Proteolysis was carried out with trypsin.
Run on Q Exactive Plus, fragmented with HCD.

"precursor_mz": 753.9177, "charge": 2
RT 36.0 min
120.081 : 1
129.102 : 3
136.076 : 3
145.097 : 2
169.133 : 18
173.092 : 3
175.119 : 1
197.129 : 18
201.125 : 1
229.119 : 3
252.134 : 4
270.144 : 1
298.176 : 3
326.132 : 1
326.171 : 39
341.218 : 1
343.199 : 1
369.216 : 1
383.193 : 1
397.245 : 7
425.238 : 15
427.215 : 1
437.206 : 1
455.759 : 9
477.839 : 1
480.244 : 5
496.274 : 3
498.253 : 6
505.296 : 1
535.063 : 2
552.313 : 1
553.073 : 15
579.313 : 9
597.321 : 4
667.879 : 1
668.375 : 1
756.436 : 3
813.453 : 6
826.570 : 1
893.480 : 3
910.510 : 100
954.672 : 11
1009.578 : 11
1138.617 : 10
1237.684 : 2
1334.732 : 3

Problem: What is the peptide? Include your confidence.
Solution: ATPVEVPGPGQSVIR (secure)

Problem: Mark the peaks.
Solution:
145.097: a2
169.133: PV-CO internal
173.092: b2
175.119: y1
197.129: PV internal
201.125: VE-CO internal
229.119: VE internal
252.134: b3-H2O
270.144: b3
298.176: TPV internal
326.171: PVE internal
341.218: a4
369.216: b4
383.193: EVPG internal
425.238: PVEV internal
427.215: TPVE internal
455.759: y9(2+)
480.244: b5-H2O
498.253: b5
505.296: y10(2+)
579.313: b6-H2O
597.321: b6
667.879: y13(2+)
668.375: y13(2+) 13C
756.436: y7
813.453: y8
893.480: y9-NH3
910.510: y9
1009.578: y10
1138.617: y11
1237.684: y12
1334.732: y13

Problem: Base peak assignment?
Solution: The peak at m/z 910.510 comes from y9, that is, the last 9 residues (PGPGQSVIR), charge 1+.